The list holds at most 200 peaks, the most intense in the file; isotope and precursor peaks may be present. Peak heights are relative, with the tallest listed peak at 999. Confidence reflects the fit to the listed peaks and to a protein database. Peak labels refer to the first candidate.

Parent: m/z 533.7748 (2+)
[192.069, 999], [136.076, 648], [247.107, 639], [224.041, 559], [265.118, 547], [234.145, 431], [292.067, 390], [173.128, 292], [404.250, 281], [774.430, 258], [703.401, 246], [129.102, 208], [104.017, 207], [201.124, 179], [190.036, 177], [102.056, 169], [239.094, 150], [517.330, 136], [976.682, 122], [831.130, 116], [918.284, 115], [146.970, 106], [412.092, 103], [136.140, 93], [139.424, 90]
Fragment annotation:
ion	m/z
y2 +SK	234.145
y4 +GI	404.250
y5 +L	517.330
y7 +GE	703.401
y8 +A	774.430
y1-H2O	129.102
a1	102.056
a2	265.118
Y immonium	136.076
Candidates:
- EYAGELGISK [0.99]
Modified residues: none
Calculated mass: 1065.5342 Da
Mass error: +0.8 ppm
Backbone bonds with an ion: 5 of 9
Precursor neutral mass: 1065.535 Da

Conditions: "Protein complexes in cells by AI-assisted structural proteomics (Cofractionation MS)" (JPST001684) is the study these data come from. The sample was taken from Bacillus subtilis subsp. subtilis str. 168. The sample: strain: 168. Proteolysis: trypsin. These spectra were measured on Q Exactive.